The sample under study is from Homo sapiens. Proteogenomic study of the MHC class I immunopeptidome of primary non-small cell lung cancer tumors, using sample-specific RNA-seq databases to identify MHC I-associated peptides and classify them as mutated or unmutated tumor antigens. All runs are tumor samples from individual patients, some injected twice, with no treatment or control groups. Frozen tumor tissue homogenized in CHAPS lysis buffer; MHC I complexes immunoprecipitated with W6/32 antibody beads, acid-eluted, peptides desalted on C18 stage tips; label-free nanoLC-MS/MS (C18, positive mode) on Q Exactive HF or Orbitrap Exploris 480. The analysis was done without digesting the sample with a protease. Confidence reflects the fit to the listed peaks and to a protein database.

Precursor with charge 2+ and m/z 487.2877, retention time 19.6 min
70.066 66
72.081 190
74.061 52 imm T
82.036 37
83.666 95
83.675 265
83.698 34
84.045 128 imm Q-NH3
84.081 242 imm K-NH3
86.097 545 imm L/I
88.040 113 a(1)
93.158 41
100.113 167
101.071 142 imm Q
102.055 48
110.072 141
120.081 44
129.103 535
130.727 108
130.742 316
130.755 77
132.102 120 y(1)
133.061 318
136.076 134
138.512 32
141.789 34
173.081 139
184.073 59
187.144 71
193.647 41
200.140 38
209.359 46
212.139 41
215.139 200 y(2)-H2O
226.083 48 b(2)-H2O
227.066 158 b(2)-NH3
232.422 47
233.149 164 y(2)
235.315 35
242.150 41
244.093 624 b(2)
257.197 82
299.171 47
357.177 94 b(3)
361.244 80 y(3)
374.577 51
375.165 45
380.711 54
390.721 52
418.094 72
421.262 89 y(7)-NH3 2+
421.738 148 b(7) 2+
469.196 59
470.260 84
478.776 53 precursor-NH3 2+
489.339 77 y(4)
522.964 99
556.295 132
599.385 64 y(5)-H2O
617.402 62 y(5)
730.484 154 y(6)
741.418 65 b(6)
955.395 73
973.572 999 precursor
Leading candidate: DQLQKKTL [99%]
Modified residues: none; Molecular formula: C42H76N12O14; Matched intensity: 52%; Bonds covered: 6 of 7; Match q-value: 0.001